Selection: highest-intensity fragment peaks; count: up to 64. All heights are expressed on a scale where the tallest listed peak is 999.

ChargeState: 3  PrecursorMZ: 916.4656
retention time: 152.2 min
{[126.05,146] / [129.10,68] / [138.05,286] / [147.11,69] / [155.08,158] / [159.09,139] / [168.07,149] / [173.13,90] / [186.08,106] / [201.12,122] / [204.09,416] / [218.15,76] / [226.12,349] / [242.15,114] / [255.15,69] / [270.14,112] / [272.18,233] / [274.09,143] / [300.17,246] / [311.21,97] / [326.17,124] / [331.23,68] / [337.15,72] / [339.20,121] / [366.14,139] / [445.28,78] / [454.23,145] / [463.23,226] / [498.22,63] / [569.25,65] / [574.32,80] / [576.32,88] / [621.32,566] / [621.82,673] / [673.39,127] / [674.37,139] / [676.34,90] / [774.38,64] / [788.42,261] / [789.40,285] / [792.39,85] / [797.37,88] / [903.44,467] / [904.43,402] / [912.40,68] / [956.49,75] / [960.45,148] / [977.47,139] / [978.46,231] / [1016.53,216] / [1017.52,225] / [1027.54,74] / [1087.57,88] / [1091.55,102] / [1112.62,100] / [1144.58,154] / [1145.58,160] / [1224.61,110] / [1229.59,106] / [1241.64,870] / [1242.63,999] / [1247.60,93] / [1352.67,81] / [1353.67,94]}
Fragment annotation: 147.11 = y1 +K, 218.15 = y2 +A, 331.23 = y3 +L, 445.28 = y4 +N, 574.32 = y5 +E, 673.39 = y6 +V, 788.42 = y7 +D, 903.44 = y8 +D, 1016.53 = y9 +L, 1087.57 = y10 +A, 1144.58 = y11 +G, 1241.64 = y12 +P, 621.32 = y12^2+, 300.17 = b2 +WL, 463.23 = b3 +Y, 576.32 = b4 +L, 792.39 = b6 +SE, 977.47 = b8 +NA, 129.10 = y1-18, 201.12 = y2-17, 1224.61 = y12-17, 1352.67 = y13-17, 676.34 = y13-18^2+, 774.38 = b6-18, 960.45 = b8-17, 1247.60 = b11-17, 272.18 = a2, 155.08 = int. PG, 226.12 = int. QP, 242.15 = int. LQ, 339.20 = int. LQP, 454.23 = int. PGALD, 569.25 = int. PGALDD, 159.09 = immonium W, 621.82 = y12^2+ M+1, 1017.52 = y9 M+1, 1145.58 = y11 M+1, 1242.63 = y12 M+1, 1353.67 = y13-17 M+1
Potential peptides:
1) WLYLSENALSSLQPGALDDVENLAK isolated at M+1 (moderate)
2) WLYLSEN[+0.9840]ALSSLQPGALDDVENLAK (very weak)
3) WLYLSENALSSLQ[+0.9840]PGALDDVENLAK (very weak)
Species: Homo sapiens; Observed mass: 2746.375 Da (M+1 peak)

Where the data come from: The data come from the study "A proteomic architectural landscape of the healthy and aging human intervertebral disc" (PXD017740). Organism: Homo sapiens. Pulverised disc tissue extracted with 4M GuHCl, ethanol precipitated, reduced/alkylated, trypsin/LysC digested, high-pH reversed-phase fractionated into 4 fractions; nanoLC C18 50 cm, Orbitrap Fusion Lumos, positive DDA, HCD, label-free MaxQuant LFQ. Recorded for this sample: material: intervertebral disc; extract: 4M guanidine hydrochloride extract, tryptic peptides; fraction: high pH reversed-phase fraction 2. Proteolytic enzyme: trypsin. Fragmentation: HCD; instrument: Orbitrap Fusion Lumos.